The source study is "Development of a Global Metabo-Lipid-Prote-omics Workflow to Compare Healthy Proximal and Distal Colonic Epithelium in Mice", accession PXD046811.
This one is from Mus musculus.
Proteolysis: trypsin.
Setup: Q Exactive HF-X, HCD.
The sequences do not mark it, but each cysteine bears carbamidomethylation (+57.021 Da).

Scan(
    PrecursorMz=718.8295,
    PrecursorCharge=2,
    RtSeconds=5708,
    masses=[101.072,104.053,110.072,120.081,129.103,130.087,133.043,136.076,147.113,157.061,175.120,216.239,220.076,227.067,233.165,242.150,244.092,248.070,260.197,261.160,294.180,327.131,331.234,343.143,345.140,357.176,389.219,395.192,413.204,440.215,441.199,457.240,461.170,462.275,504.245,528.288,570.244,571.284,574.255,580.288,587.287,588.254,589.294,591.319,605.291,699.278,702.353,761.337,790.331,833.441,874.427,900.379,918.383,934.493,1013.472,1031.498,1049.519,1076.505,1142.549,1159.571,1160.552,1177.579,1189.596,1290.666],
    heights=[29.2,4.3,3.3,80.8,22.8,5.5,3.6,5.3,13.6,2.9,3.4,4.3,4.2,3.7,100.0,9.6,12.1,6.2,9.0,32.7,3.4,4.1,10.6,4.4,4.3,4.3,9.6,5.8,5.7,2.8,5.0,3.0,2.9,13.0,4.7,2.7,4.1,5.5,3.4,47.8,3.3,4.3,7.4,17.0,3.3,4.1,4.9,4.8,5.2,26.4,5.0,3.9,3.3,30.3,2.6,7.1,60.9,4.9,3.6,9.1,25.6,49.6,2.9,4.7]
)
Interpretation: CSLDQSFAAYFK [confident, 99%]
Modified residues: only the fixed ones
Chemical formula: C65H93N15O20S
Matched intensity: 24%
Cleavages seen: 6 of 11
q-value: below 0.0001
Species: Mus musculus
Precursor neutral mass: 1435.644 Da
Fragment annotation: Imm-Q (101.072), Imm-F (120.081), y1-H2O (129.103), y1-NH3 (130.087), a1 (133.043), Imm-Y (136.076), y1 (147.113), a2 (220.076), b2 (248.070), y2 (294.180), b3-H2O (343.143), y3-NH3 (440.215), y3 (457.240), y4 (528.288), y9 (1076.505), y10 (1189.596)
Likely co-fragmented peptide: FLQDTIEEMALK [z=2] - y2 (260.197), b2 (261.160), y3 (331.234), b3 (389.219), y4 (462.275), b4 (504.245), y5 (591.319), b5 (605.291), y7 (833.441), y8 (934.493), y9 (1049.519), y10 (1177.579), y11 (1290.666)